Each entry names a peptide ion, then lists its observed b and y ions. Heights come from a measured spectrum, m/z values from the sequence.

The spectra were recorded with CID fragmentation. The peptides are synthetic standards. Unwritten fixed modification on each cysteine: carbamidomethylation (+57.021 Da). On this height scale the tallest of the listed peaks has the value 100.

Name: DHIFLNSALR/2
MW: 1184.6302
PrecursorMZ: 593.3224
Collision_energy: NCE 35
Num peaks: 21
175.119 1 y1+
253.093 52 b2+
280.661 1 y5++
288.203 2 y2+
313.668 1 b5++
359.240 2 y3+
366.177 47 b3+
446.272 5 y4+
467.279 1 y8++
506.267 1 b9++
513.246 11 b4+
535.809 25 y9++
560.315 19 y5+
626.330 9 b5+
673.399 25 y6+
740.373 3 b6+
820.468 100 y7+
827.405 1 b7+
898.442 1 b8+
933.552 55 y8+
1011.526 3 b9+

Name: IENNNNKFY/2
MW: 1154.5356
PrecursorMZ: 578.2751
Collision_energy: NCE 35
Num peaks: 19
182.081 29 y1+
243.134 21 b2+
286.147 1 y4++
329.150 44 y2+
357.177 9 b3+
414.204 7 b7++
457.212 23 y7++
457.245 23 y3+
487.738 100 b8++
521.733 5 y8++
571.287 9 y4+
585.263 4 b5+
685.330 7 y5+
699.306 7 b6+
799.373 15 y6+
827.401 44 b7+
913.416 48 y7+
974.469 62 b8+
1042.459 4 y8+

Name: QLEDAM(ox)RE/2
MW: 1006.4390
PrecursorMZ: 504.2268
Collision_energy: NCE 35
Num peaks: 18
148.060 2 y1+
242.150 11 b2+
261.621 2 y4++
304.162 44 y2+
319.134 1 y5++
371.193 8 b3+
383.655 25 y6++
430.700 24 b7++
440.197 6 y7++
451.197 71 y3+
486.219 100 b4+
522.234 43 y4+
557.257 3 b5+
637.261 72 y5+
704.292 1 b6+
766.304 45 y6+
860.393 1 b7+
879.388 2 y7+

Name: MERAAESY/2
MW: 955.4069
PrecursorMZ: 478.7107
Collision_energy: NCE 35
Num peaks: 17
182.081 50 y1+
261.090 8 b2+
269.113 66 y2+
280.136 1 b5++
344.658 3 b6++
348.669 1 y6++
388.174 29 b7++
398.156 7 y3+
413.190 1 y7++
417.191 11 b3+
488.229 6 b4+
540.230 5 y5+
559.266 31 b5+
688.308 100 b6+
696.331 19 y6+
775.340 78 b7+
825.374 8 y7+

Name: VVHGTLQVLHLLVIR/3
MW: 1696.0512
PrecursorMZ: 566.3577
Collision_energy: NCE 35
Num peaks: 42
175.119 1 y1+
194.139 1 y3++
197.116 1 b4++
199.144 1 b2+
288.203 1 y2+
304.182 1 b6++
307.223 1 y5++
336.203 4 b3+
368.211 1 b7++
375.753 4 y6++
387.271 1 y3+
393.224 1 b4+
417.745 1 b8++
432.295 1 y7++
474.287 1 b9++
481.829 1 y8++
500.355 100 y4+
542.817 3 b10++
545.858 1 y9++
599.359 2 b11++
602.400 1 y10++
607.356 1 b6+
613.440 6 y5+
652.924 3 y11++
655.901 1 b12++
681.435 26 y12++
705.435 1 b13++
735.415 1 b7+
749.964 13 y13++
750.498 20 y6+
761.977 1 b14++
799.499 1 y14++
834.483 2 b8+
863.583 2 y7+
947.567 2 b9+
962.651 1 y8+
1084.626 1 b10+
1090.709 1 y9+
1203.794 1 y10+
1304.841 1 y11+
1310.794 1 b12+
1361.863 1 y12+